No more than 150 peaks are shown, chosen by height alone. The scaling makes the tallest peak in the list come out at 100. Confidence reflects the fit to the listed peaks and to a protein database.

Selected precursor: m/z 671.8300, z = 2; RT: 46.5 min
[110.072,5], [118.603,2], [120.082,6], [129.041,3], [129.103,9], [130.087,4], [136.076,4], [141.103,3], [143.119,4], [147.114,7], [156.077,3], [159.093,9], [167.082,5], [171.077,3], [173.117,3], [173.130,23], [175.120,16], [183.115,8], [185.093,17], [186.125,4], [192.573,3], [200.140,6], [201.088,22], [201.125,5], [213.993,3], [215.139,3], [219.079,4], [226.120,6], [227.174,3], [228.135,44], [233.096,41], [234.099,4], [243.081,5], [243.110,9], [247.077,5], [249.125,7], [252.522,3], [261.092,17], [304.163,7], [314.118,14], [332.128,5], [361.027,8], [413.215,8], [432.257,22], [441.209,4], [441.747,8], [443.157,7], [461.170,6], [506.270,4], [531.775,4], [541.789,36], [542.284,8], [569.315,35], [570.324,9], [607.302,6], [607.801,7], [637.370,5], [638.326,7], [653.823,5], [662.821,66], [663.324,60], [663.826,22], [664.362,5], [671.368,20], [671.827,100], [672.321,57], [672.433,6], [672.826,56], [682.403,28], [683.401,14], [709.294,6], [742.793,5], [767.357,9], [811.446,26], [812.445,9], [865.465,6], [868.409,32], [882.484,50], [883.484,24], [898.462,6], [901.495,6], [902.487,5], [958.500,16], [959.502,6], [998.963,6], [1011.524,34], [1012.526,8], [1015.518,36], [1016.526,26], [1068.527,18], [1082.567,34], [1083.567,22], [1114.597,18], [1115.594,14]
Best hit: EMAEAELHKER
Confidence: 0.99
Monoisotopic mass: 1341.6347 Da
Matched intensity: 55%
Cleavages seen: 10 of 10
Precursor neutral mass: 1341.645 Da
Order taken from the database: none
Peak identities:
110.072	H immonium
175.120	y(1)
201.088	int(AE)
233.096	a(2)
234.099	a(2) M+1
243.081	b(2)-H2O
261.092	b(2)
304.163	y(2)
314.118	b(3)-H2O
332.128	b(3)
432.257	y(3)
441.747	y(7)²⁺
443.157	b(4)-H2O
461.170	b(4)
506.270	y(8)²⁺
541.789	y(9)²⁺
569.315	y(4)
607.302	y(10)²⁺
607.801	y(10)²⁺ M+1
662.821	prec-H2O²⁺
663.324	prec-H2O²⁺ M+1
663.826	prec-H2O²⁺ M+2
671.827	prec²⁺
682.403	y(5)
683.401	y(5) M+1
811.446	y(6)
812.445	y(6) M+1
865.465	y(7)-NH3
882.484	y(7)
883.484	y(7) M+1
1011.524	y(8)
1012.526	y(8) M+1
1082.567	y(9)
1083.567	y(9) M+1

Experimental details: This one is from Homo sapiens. Fragmented by HCD.